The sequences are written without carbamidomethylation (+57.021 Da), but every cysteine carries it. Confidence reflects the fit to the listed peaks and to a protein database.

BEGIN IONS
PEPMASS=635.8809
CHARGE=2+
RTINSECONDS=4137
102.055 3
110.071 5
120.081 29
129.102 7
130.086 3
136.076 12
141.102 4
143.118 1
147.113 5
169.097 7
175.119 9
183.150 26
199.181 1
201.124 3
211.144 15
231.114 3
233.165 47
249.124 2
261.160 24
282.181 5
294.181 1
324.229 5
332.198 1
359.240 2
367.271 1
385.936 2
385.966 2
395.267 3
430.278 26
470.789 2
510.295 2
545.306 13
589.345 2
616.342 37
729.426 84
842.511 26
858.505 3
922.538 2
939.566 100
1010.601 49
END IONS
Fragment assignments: 175.119 (y1), 359.240 (y3), 430.278 (y4), 545.306 (y5), 616.342 (y6), 729.426 (y7), 842.511 (y8), 939.566 (y9), 1010.601 (y10), 261.160 (b2), 332.198 (b3), 922.538 (y9-NH3), 233.165 (a2), 141.102 (internal AP-CO), 169.097 (internal AP), 183.150 (internal PI-CO), 211.144 (internal PI), 282.181 (internal IAP), 324.229 (internal PIL), 395.267 (internal IAPI), 510.295 (internal PILAD), 120.081 (immonium F)
Leading candidate: FIAPILADALAR
Conf.: 0.99
Modifications: none | Explained intensity: 90% | Observed mass: 1269.747 Da

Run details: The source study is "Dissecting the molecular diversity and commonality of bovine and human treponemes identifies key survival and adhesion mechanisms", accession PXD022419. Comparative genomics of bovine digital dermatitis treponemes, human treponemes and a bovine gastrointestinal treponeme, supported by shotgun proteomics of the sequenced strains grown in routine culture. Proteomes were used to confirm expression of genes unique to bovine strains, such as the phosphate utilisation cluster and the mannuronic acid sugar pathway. Conditions of this sample: organism: Treponema phagedenis; material: cell pellet. Digested with trypsin. Source instrument: Q Exactive.